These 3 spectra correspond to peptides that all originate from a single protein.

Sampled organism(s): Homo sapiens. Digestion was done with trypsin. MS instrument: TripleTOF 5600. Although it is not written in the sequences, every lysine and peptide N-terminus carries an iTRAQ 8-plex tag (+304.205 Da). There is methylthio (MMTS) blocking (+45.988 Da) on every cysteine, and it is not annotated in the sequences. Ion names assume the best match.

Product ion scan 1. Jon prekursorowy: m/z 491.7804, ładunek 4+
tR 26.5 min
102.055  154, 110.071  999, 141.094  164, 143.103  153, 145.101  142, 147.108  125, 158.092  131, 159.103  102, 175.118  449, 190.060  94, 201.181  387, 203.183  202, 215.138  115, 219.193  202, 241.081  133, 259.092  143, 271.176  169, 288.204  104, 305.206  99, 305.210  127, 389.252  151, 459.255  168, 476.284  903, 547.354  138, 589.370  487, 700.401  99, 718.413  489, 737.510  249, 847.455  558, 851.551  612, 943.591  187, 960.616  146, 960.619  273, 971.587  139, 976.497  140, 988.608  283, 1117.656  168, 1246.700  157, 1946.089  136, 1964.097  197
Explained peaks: 102.055: immonium E, 110.071: immonium H, 158.092: y1-NH3, 175.118: y1, 215.138: TL internal, 241.081: EE-H2O internal, 259.092: EE internal, 271.176: y2-NH3, 288.204: y2, 389.252: y3, 459.255: b6+++, 476.284: y4, 589.370: y5, 700.401: y6-H2O, 718.413: y6, 737.510: b1, 847.455: y7, 851.551: b2, 960.619: a3, 971.587: b3-NH3, 976.497: y8, 988.608: b3, 1117.656: b4, 1246.700: b5, 1964.097: precursor
Sequences that fit:
1. KNHEEEISTLR (0.99)

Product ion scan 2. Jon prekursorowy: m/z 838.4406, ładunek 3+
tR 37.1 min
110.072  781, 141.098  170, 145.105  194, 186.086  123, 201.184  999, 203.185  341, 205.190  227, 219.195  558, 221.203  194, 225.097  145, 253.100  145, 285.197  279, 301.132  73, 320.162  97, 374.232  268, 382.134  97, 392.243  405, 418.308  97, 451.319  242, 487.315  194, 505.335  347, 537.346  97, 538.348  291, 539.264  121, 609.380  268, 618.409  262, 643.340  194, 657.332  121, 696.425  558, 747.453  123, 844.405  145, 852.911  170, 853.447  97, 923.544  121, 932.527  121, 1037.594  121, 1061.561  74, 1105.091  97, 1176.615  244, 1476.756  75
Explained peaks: 110.072: immonium H, 186.086: GQ internal, 382.134: EDH internal, 392.243: b1, 451.319: y1, 487.315: b2-H2O, 505.335: b2, 538.348: y2, 609.380: y3, 618.409: b3, 657.332: b9++, 696.425: y4, 747.453: b4, 844.405: b12-NH3++, 852.911: b12++, 923.544: y6, 932.527: b6, 1037.594: y7, 1061.561: b7, 1176.615: b8, 1476.756: b10
Sequences that fit:
1. SLLEGQEDHYNNLSASK (0.99)

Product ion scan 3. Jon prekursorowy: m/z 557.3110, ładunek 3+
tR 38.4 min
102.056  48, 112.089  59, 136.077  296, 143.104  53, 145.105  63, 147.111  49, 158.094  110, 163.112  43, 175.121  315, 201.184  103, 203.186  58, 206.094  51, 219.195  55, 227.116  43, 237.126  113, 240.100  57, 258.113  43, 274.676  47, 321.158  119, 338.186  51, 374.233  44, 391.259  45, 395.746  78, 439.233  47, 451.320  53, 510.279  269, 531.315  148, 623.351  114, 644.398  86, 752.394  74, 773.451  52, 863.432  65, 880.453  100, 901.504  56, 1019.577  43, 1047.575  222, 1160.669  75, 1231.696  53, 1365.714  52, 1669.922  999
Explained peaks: 102.056: immonium E, 136.077: immonium Y, 158.094: y1-NH3, 175.121: y1, 274.676: b2++, 321.158: y2-NH3, 338.186: y2, 395.746: b4++, 439.233: y3, 531.315: b2-NH3, 623.351: y5, 644.398: b3-NH3, 752.394: y6, 773.451: b4-NH3, 863.432: y7-NH3, 880.453: y7, 901.504: b5-NH3, 1019.577: a6, 1047.575: b6, 1160.669: b7, 1231.696: b8, 1669.922: precursor
Sequences that fit:
1. SRLEQEIATYR (0.99)

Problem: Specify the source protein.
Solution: Keratin, type I cytoskeletal 19 (KRT19, P08727).

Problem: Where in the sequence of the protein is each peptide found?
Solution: KNHEEEISTLR (216-226), SRLEQEIATYR (371-381), SLLEGQEDHYNNLSASK (382-398).

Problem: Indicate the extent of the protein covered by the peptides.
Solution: That is 39 of 400 residues, so 10%.